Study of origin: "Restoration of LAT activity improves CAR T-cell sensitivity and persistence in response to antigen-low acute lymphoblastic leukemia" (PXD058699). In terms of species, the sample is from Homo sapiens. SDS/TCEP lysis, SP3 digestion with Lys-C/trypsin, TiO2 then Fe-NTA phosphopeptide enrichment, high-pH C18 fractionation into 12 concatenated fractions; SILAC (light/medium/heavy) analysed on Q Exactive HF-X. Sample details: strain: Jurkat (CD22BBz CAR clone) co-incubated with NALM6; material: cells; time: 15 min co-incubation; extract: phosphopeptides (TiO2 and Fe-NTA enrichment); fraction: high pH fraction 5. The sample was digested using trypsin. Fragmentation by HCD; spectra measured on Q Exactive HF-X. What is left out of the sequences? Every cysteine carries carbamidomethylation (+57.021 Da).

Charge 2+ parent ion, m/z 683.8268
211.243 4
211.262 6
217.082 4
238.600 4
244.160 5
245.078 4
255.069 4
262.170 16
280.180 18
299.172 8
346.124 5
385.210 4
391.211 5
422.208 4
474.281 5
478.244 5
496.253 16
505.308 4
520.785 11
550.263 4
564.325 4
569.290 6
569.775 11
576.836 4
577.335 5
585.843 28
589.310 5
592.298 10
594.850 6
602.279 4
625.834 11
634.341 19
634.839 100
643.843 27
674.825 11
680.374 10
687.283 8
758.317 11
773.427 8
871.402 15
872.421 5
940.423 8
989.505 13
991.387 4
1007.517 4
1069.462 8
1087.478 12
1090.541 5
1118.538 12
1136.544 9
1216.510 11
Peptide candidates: {"IDR(+6)T(ph)DAISEEK(+4)": "99%"}
Monoisotopic mass: 1365.6422 Da; Precursor error: -2.3 ppm; Explained intensity: 62%; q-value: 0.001; Protein match: Small COPII coat GTPase SAR1A (SAR1A, Q9NR31); Location: 136-146; Organism: Homo sapiens
Fragment assignments: y2 280.180, y4 496.253, y6 680.374, y9^2+ 569.775, b5 687.283, b6 758.317, b7 871.402, b9 1087.478, b10 1216.510, y2-H2O 262.170, y3-H2O 391.211, y4-H2O 478.244, y9-H3PO4^2+ 520.785, b4-H3PO4 474.281, b5-H3PO4 589.310, b7-H3PO4 773.427, b8-H2O 940.423, b9-H3PO4 989.505, b9-H2O 1069.462, b10-H3PO4 1118.538, parent-H3PO4^2+ 634.839, parent-H2O^2+ 674.825, internal-SE 217.082, internal-SEE 346.124